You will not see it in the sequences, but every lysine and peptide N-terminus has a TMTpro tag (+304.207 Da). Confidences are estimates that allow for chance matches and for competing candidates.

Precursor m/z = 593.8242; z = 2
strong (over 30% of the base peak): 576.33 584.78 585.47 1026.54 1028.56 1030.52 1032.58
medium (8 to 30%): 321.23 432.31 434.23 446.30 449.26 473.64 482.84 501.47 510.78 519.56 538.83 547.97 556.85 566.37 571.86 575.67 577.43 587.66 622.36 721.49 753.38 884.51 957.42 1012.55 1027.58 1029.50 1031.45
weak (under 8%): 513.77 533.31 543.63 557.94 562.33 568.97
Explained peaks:
753.38 → y6
434.23 → b1
622.36 → b3
721.49 → b4
884.51 → b5
1012.55 → b6
449.26 → y3-NH3
584.78 → precursor-H2O^2+
Candidate sequences:
1) ESTVYQR (fairly confident)
Mods: only the fixed ones | Elemental formula: C45[13C]7H84N12[15N]2O17 | Theoretical neutral mass: 1185.6314 Da | Intensity explained: 25% | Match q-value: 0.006

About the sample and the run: Source organism: Drosophila melanogaster. Sample details: material: larval brain; extract: streptavidin pull-down of biotinylated proteins. The protease here was trypsin. Recorded with CID fragmentation (instrument: Orbitrap Fusion Lumos). Fragments were measured at unit resolution, so match them within 0.5 m/z.